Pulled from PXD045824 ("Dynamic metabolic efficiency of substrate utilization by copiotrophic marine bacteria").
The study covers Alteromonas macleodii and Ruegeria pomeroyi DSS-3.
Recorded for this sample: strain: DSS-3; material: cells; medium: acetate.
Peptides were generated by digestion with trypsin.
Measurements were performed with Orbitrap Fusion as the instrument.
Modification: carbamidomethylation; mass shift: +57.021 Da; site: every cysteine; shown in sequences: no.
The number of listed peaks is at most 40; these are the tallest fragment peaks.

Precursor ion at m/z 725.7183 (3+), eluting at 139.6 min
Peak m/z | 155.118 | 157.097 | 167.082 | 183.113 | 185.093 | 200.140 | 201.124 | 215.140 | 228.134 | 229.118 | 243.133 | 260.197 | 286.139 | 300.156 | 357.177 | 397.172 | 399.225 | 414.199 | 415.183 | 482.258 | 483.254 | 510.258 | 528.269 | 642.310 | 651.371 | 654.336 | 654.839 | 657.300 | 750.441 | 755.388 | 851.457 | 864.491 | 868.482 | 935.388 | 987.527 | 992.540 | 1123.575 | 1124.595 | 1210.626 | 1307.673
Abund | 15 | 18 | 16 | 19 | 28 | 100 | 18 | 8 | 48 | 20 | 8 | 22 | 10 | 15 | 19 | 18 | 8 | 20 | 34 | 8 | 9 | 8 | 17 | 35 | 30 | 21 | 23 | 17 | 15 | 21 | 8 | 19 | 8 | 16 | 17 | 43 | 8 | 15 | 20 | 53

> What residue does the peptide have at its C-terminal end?
Lysine, symbol K.

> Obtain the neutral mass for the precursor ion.
2174.133 Da, i.e. (m/z − 1.00728) × 3.

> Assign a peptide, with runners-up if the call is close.
NIEGLDILPSMGANVYDILK (confidence 0.99)

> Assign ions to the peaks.
ion	m/z
a2	200.140
y12	1307.673
b2	228.134
y9	992.540
b6	642.310
internal EGLD	415.183
y5	651.371
internal PS	185.093
y12++ 13C	654.839
y2	260.197
y12++	654.336
b7	755.388
internal LD	229.118
b4	414.199
y11	1210.626
b3	357.177
y7	864.491
b4-NH3	397.172
internal LD-CO	201.124
internal PS-CO	157.097
internal PS-H2O	167.082
y6	750.441
internal IEG	300.156
internal GLD	286.139
internal IE-CO	215.140
b5-NH3	510.258
y10	1123.575
internal IE	243.133
b8	868.482
b8-NH3	851.457
internal GLDI	399.225

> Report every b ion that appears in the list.
b2, b3, b4, b6, b7 and b8.

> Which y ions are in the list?
y2, y5, y6, y7, y9, y10, y11 and y12.

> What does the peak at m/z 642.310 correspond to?
The ion b6 gives the peak at m/z 642.310; it corresponds to the first 6 residues (NIEGLD), charge 1+.